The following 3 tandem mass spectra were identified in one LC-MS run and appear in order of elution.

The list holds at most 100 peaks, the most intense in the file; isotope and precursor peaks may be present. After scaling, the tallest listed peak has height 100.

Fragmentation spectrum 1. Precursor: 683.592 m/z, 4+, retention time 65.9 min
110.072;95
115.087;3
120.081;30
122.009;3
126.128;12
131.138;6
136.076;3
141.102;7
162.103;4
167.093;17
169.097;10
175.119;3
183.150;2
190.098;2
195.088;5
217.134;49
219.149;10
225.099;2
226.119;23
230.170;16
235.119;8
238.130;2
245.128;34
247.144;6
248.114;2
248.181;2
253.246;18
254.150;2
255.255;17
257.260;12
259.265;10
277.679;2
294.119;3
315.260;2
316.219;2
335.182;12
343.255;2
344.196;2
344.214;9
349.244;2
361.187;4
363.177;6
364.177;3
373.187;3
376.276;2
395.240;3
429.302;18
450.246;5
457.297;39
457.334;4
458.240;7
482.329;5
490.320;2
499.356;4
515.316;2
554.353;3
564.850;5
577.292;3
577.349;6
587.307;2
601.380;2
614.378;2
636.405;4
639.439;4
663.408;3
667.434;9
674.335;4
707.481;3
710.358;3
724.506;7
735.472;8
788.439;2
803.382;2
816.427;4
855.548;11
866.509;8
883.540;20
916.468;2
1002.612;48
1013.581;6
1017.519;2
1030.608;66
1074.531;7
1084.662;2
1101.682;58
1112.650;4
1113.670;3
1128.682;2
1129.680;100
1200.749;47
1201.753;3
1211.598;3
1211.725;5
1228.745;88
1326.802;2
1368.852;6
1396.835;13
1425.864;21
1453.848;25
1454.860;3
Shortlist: {"[+229.1629]-GGIPIC[+45.9877]FPQFANHGTLESHGFAR": 0.90}
Organism: Pisum sativum
Explained peaks: 110.07: imm(H), 120.08: imm(F), 126.13: tag reporter, 131.14: tag reporter, 175.12: y1, 230.17: whole tag, 316.22: a2, 344.21: b2, 373.19: internal FPQ, 429.30: a3, 450.25: y4, 457.30: b3, 554.35: b4, 587.31: y5, 639.44: a5, 667.43: b5, 674.34: y6, 788.44: a6, 803.38: y7, 816.43: b6, 916.47: y8, 1017.52: y9, 1074.53: y10, 1211.60: y11

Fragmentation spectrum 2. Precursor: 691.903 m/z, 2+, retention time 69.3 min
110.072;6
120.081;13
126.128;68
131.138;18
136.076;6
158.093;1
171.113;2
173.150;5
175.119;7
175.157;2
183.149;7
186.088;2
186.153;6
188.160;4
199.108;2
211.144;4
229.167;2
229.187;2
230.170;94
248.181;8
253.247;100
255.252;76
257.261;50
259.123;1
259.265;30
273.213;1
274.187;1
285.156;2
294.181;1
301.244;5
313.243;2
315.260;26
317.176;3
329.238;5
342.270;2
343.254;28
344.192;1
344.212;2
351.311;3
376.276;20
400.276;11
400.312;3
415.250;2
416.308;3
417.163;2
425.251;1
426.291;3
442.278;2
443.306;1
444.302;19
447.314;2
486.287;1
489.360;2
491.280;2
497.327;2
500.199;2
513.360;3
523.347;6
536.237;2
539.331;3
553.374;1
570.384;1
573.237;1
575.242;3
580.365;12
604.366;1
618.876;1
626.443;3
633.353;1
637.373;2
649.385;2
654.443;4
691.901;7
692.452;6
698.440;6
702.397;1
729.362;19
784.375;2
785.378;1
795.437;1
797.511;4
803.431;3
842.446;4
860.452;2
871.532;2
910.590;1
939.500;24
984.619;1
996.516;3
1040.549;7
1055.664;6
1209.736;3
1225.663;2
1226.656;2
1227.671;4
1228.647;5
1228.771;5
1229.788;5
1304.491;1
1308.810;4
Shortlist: {"[+229.1629]-ITPIC[+45.9877]GFK[+229.1629]": 0.90}
Explained peaks: 120.08: imm(F), 126.13: tag reporter, 131.14: tag reporter, 230.17: whole tag, 315.26: a1, 343.25: b1, 376.28: y1, 416.31: a2, 417.16: internal PIC[+45.9877]G, 426.29: b2-H2O, 444.30: b2, 513.36: a3, 523.35: y2, 580.37: y3, 626.44: a4, 654.44: b4, 691.90: precursor++, 729.36: y4, 803.43: b5, 842.45: y5, 860.45: b6, 939.50: y6, 1040.55: y7
Probably mixed in: (tmt)-VAIGQVLLSVR (2+, m/z 692.45): 175.12: y1, 274.19: y2, 400.28: b2, 570.38: b4, 698.44: b5, 797.51: b6, 871.53: y8, 910.59: b7, 984.62: y9, 1055.66: y10

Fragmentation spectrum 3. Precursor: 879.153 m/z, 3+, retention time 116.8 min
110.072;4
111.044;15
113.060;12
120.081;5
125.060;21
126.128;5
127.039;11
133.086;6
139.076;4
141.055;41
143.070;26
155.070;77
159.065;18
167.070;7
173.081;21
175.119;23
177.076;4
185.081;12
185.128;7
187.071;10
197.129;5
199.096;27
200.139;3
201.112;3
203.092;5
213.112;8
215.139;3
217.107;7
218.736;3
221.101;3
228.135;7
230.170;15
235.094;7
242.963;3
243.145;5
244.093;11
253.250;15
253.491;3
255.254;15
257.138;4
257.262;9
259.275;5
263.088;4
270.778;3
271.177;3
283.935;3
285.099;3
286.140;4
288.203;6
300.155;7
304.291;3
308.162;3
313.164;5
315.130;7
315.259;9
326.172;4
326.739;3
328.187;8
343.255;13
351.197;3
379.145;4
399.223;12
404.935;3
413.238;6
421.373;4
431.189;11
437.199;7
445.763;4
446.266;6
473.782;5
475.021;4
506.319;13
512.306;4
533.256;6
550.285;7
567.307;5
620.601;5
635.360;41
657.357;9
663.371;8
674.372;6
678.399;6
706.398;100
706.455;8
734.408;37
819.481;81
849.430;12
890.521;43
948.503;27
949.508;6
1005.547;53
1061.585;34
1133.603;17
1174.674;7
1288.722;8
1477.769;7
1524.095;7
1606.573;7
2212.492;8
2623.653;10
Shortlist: {"[+229.1629]-LYEALADQLTNIIVDAILC[+45.9877]IR": 0.90}
Organism: Pisum sativum
Explained peaks: 126.13: tag reporter, 175.12: y1, 185.13: internal AL, 187.07: internal AD, 197.13: internal LT-H2O, 200.14: internal NI-CO, 215.14: internal LT, 228.14: internal NI, 230.17: whole tag, 235.09: internal LC[+45.9877]-CO, 244.09: internal DQ, 263.09: internal LC[+45.9877], 271.18: y2-NH3, 286.14: internal VDA, 288.20: y2, 300.16: internal LAD, 315.13: internal ADQ, 315.26: a1, 328.19: internal IVD, 343.26: b1, 399.22: internal IVDA, 413.24: internal DAIL, 437.20: y3, 506.32: b2, 533.26: y4-NH3, 550.29: y4, 635.36: b3, 663.37: y5, 678.40: a4, 706.40: b4, 734.41: y6, 819.48: b5, 849.43: y7, 890.52: b6, 948.50: y8, 949.51: y8 isotope, 1005.55: b7, 1061.59: y9, 1133.60: b8, 1174.67: y10, 1288.72: y11

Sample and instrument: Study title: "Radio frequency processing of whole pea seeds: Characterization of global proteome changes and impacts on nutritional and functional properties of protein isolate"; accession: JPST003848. The sample was sourced from Lathyrus oleraceus subsp. oleraceus. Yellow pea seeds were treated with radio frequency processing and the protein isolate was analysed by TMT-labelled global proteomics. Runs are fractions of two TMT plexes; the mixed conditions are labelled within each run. The protease used was trypsin. The mass spectrometer was Q Exactive.